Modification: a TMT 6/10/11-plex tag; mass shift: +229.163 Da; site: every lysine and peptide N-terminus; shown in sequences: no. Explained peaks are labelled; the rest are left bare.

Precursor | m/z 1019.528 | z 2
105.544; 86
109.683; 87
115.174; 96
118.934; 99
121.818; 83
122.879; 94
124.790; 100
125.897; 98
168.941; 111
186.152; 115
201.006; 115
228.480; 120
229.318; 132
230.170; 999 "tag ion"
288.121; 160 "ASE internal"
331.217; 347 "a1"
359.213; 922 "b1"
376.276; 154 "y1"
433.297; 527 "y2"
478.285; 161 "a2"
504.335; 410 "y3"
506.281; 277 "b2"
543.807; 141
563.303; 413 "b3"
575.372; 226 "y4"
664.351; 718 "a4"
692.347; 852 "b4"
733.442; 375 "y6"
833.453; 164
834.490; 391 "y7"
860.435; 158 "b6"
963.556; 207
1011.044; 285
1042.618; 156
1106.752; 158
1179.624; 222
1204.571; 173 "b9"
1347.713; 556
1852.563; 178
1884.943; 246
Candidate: EFGEPASEQTGTAAGK
Estimated confidence: almost certain, 99%
Lower-ranked matches: none
Elemental formula: C82[13C]8H142N20[15N]2O31; Theoretical neutral mass: 2037.0420 Da; Intensity explained: 67%; Cleavages seen: 11 of 15; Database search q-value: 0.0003; Neutral mass: 2037.041 Da

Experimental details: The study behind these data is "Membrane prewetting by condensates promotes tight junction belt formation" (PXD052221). Sample: Canis lupus familiaris. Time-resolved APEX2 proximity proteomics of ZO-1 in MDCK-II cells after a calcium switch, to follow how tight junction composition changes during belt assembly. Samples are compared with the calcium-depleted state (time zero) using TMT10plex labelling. Proteins were cut into peptides with trypsin. Instrument used: Orbitrap Fusion Lumos.